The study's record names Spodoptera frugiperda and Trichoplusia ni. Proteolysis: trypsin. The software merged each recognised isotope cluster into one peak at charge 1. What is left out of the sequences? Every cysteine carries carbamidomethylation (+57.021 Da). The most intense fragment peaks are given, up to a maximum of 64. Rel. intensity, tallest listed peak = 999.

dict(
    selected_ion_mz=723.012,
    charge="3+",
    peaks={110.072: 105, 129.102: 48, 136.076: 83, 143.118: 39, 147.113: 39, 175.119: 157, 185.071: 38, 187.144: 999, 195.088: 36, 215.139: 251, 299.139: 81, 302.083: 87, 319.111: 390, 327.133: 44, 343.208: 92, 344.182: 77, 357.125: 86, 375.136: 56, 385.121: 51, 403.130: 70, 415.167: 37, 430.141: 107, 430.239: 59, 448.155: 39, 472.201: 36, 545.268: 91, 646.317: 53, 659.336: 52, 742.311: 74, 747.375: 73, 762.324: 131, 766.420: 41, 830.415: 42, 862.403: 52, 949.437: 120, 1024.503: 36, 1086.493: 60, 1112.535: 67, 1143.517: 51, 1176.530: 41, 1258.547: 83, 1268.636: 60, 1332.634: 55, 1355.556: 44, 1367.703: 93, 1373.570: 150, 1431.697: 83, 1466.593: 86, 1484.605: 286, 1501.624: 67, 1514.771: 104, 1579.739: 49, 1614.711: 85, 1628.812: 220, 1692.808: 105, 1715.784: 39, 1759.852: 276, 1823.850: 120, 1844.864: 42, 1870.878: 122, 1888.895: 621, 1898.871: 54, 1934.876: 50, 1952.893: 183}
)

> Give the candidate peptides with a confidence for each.
#1 TIEMNFVRPQGM[+15.9949]TTPSGER - 0.99

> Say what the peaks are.
175.119 is y1 | 187.144 is a2 | 215.139 is b2 | 344.182 is b3 | 357.125 is EMN-H2O internal | 375.136 is EMN internal | 545.268 is y5 | 646.317 is y6 | 1112.535 is y11-CH4SO | 1176.530 is y11 | 1268.636 is y12-CH4SO | 1332.634 is y12 | 1367.703 is y13-CH4SO | 1431.697 is y13 | 1514.771 is y14-CH4SO | 1628.812 is y15-CH4SO | 1692.808 is y15 | 1759.852 is y16-CH4SO | 1823.850 is y16 | 1888.895 is y17-CH4SO | 1934.876 is y17-H2O | 1952.893 is y17

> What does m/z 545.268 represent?
Ion: y5. m/z: 545.268. Corresponds to the last 5 residues (PSGER), charge 1+.

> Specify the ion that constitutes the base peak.
mz=187.144; ion=a2; description=the first 2 residues (TI), charge 1+, minus CO